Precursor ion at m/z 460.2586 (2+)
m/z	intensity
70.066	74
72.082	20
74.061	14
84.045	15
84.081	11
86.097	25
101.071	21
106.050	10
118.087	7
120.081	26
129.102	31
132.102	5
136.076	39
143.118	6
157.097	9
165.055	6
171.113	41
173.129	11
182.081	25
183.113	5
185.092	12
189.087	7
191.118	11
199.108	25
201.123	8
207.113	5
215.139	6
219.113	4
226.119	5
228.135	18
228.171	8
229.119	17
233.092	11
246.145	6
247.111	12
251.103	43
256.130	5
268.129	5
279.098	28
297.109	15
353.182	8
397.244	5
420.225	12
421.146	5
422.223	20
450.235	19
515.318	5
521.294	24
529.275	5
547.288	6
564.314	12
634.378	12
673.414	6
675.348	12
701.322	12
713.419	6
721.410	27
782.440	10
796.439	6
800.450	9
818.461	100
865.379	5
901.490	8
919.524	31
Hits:
#1 TPSLVKSTS, secure, 99%
Error: +0.5 ppm
Backbone bonds with an ion: 7 of 8
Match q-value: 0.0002
Protein's organism: Homo sapiens
What each peak is:
70.066	74	imm P
72.082	20	imm V
74.061	14	a1
84.045	15	?
84.081	11	imm K-NH3
86.097	25	imm L/I
101.071	21	?
106.050	10	y1
118.087	7	?
120.081	26	?
129.102	31	?
132.102	5	?
136.076	39	?
143.118	6	?
157.097	9	int PS-CO
165.055	6	?
171.113	41	a2
173.129	11	int SL-CO
182.081	25	?
183.113	5	int SL-H2O
185.092	12	int PS
189.087	7	y2-H2O
191.118	11	?
199.108	25	b2
201.123	8	int SL
207.113	5	?
215.139	6	?
219.113	4	?
226.119	5	?
228.135	18	?
228.171	8	int VK
229.119	17	?
233.092	11	?
246.145	6	?
247.111	12	?
251.103	43	?
256.130	5	?
268.129	5	b3-H2O
279.098	28	?
297.109	15	?
353.182	8	?
397.244	5	int PSLV
420.225	12	?
421.146	5	?
422.223	20	y4
450.235	19	?
515.318	5	?
521.294	24	y5
529.275	5	?
547.288	6	?
564.314	12	?
634.378	12	y6
673.414	6	?
675.348	12	?
701.322	12	?
713.419	6	b7
721.410	27	y7
782.440	10	?
796.439	6	?
800.450	9	y8-H2O
818.461	100	y8
865.379	5	?
901.490	8	?
919.524	31	?

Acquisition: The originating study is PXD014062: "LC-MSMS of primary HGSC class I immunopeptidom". The sample under study is from Homo sapiens. Sample conditions: material: ovarian tumor tissue; clinical group: high-grade serous ovarian carcinoma; extract: MHC class I immunoprecipitated peptides (W6/32). Undigested sample; no protease applied. The mass spectrometer was Q Exactive HF.